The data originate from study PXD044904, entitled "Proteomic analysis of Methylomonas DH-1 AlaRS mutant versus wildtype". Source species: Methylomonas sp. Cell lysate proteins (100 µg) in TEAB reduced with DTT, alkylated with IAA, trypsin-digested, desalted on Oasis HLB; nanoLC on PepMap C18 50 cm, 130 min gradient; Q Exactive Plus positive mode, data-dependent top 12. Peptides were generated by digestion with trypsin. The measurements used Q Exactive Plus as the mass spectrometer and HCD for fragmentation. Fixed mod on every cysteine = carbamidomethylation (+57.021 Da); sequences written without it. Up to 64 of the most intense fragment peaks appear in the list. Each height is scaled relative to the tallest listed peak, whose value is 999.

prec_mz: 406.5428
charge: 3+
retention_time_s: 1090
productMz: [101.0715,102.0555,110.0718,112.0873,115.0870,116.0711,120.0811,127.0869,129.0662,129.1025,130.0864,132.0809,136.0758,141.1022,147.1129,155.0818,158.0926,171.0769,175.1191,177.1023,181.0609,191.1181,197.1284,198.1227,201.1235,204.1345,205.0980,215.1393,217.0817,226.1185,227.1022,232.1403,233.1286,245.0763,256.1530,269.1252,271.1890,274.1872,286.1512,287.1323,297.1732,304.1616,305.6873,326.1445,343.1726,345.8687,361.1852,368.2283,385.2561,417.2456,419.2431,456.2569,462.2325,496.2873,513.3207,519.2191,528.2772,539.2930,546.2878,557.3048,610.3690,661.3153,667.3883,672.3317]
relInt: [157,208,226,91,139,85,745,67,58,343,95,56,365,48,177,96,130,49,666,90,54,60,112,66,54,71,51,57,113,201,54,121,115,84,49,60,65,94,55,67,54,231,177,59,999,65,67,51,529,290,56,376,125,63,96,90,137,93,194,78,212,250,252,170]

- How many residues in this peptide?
  Peptide length = 10 residues.

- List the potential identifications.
  1. RADLTDELER, confident, 99%

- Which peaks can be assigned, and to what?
  imm. E at 102.0555; imm. R-NH3 at 112.0873; y1-NH3 at 158.0926; y1 at 175.1191; y2-H2O at 286.1512; y2-NH3 at 287.1323; y2 at 304.1616; b3-NH3 at 326.1445; b3 at 343.1726; y3 at 417.2456; b4 at 456.2569; y4-H2O at 528.2772; b5-H2O at 539.2930; y4 at 546.2878; b5 at 557.3048; y5 at 661.3153; b6 at 672.3317

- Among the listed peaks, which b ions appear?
  b3, b4, b5 and b6.

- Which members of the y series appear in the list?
  y1, y2, y3, y4 and y5.

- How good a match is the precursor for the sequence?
  The error is +1.5 ppm relative to the theoretical m/z of 406.5422.

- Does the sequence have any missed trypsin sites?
  Yes, 1; the enzyme did not cut after R1.